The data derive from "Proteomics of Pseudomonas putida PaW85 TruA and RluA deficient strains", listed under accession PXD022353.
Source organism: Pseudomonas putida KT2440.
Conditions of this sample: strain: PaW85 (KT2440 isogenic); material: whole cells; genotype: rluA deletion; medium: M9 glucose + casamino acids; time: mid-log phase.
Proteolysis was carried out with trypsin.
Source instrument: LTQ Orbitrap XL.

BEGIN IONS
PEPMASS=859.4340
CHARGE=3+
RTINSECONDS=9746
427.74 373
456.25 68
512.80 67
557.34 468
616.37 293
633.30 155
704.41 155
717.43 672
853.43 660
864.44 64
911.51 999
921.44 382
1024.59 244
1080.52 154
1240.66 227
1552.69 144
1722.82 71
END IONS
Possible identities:
#1 RSSIIFC(cam)SEQGASELGHTASVLAR (90%)
Modifications: carbamidomethylation on C7
Molecular formula: C108H178N34O37S
Calculated mass: 2575.2813 Da
Precursor mass error: -0.4 ppm
Species: Pseudomonas putida
Precursor neutral mass: 2575.280 Da
Order not shown by the fragments: R1-I5, S8-E9, Q10-G11, S13-E14, A19-R24
Identified fragments: 427.74 = y(8)^2+, 456.25 = y(9)^2+, 512.80 = y(10)^2+, 557.34 = b(5), 616.37 = y(6), 633.30 = b(11)^2+, 704.41 = b(6), 717.43 = y(7), 853.43 = prec-18^3+, 864.44 = b(7), 911.51 = y(9), 921.44 = b(17)-18^2+, 1024.59 = y(10), 1080.52 = b(9), 1240.66 = y(12), 1552.69 = b(14), 1722.82 = b(16)